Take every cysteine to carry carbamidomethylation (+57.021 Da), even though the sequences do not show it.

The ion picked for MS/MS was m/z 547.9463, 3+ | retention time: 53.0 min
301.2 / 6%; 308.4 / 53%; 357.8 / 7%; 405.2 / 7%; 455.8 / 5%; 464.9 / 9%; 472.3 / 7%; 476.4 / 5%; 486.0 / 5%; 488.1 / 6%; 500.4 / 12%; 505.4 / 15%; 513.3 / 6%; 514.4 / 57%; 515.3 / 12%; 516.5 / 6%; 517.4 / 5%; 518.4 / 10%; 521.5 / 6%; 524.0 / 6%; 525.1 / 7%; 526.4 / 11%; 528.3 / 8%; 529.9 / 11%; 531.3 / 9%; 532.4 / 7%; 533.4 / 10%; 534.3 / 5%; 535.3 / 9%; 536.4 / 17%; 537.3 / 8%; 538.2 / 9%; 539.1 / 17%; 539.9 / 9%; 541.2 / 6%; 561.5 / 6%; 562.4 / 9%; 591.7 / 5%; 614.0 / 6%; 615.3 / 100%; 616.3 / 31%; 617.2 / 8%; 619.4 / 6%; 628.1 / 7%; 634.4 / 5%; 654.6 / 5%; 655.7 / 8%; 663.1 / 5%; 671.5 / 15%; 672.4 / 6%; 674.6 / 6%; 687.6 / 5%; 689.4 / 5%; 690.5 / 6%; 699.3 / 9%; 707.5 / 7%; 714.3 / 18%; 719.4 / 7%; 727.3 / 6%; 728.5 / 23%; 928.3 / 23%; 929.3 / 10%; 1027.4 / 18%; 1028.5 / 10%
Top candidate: SVNPWDTQVPLETR [very strong, 99%]
Mods: none | Chemical formula: C72H112N20O24 | Precursor error: +0.8 ppm | Matched intensity: 56% | Bond coverage: 7 of 13 | Measured neutral mass: 1640.817 Da | Order not fixed by the main ion series: S1-V2, P4-W5, T7-Q8, P10-L11, E12-R14
Labelled peaks: y_3 = 405.2, y_5 = 615.3, y_5^2+ = 308.4, y_6 = 714.3, y_8^2+ = 472.3, y_9^2+ = 529.9, y_11^2+ = 671.5, y_12^2+ = 728.5, b_3 = 301.2, b_6 = 699.3, b_8 = 928.3, b_8^2+ = 464.9, b_9 = 1027.4, b_9^2+ = 514.4, b_11^2+ = 619.4, b_9-H2O^2+ = 505.4, y_5 isotope = 616.3, b_8 isotope = 929.3, b_9 isotope = 1028.5

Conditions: The material is from Mus musculus. Conditions of this sample: material: pulmonary artery smooth muscle cells; genotype: BMPR2 mutant, PERK conditional knockout; treatment: hypoxia. Protease for the digest: trypsin. Note that the instrument was Orbitrap Fusion ETD. Expect fragment mass errors of up to 0.5 m/z.